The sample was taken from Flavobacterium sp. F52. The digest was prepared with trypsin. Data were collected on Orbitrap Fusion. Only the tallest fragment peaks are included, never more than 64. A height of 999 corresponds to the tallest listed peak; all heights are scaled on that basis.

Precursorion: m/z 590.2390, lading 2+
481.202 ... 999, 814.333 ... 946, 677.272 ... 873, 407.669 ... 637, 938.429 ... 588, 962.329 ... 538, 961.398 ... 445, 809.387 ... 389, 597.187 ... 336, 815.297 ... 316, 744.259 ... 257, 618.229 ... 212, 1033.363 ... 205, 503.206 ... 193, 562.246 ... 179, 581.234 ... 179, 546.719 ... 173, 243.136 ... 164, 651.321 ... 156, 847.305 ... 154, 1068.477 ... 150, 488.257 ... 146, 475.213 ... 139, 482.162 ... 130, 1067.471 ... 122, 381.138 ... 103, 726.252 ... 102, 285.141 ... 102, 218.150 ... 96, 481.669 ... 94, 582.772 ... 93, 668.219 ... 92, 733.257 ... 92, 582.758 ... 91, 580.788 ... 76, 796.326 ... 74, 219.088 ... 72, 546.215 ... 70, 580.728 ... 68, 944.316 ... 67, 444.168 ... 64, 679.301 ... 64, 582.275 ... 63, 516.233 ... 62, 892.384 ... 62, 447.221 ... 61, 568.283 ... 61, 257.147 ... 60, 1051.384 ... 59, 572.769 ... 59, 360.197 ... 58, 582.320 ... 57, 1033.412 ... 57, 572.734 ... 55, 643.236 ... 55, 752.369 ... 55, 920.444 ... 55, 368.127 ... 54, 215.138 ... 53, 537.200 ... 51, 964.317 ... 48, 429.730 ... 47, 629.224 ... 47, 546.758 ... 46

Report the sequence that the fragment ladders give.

Precursor at m/z 590.2390 and 2+, hence neutral mass 1178.463 Da.

y ladder, read from the C-terminal end, beginning with water plus a proton (19.018):
y2 218.150: +199.132 = tentatively A + K, order unknown
y4 447.221: +229.071 = tentatively D + N, order unknown
y5 562.246: +115.025 = D
y6 677.272: +115.026 = D
y7 814.333: +137.061 = H
y8 961.398: +147.065 = F
From: last y ion; to: whole peptide (MH+); difference: 218.07 = tentatively A + M(+15.99), or M + S, order unknown

b ladder (N-terminus first), start = proton (1.007):
b 503.206: +502.199 = an unresolved gap
b 618.229: +115.023 = D
b 733.257: +115.028 = D
b 847.305: +114.048 = N
b 962.329: +115.024 = D
b 1033.363: +71.034 = A
Step from the final b ion to the whole peptide (MH+ - H2O): 128.10 = K

Combined: (218.07 Da)FHDDNDAK. These steps give only the mass of each gap.

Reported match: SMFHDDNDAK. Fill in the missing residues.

- SM: calculated 218.073, observed 218.07
The whole peptide comes to 1178.466 Da, against 1178.463 measured.

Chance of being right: 0.99
Interpreted peaks: y2 (218.150), y4 (447.221), y5 (562.246), y6 (677.272), y7 (814.333), y7^2 (407.669), y8 (961.398), y8^2 (481.202), y9^2 (546.719), b4 (503.206), b5 (618.229), b6 (733.257), b7 (847.305), b8 (962.329), b8^2 (481.669), b9 (1033.363), y7-H2O (796.326), b8-H2O (944.316), a4 (475.213), p-H2O^2 (581.234), internal-HDDN (482.162)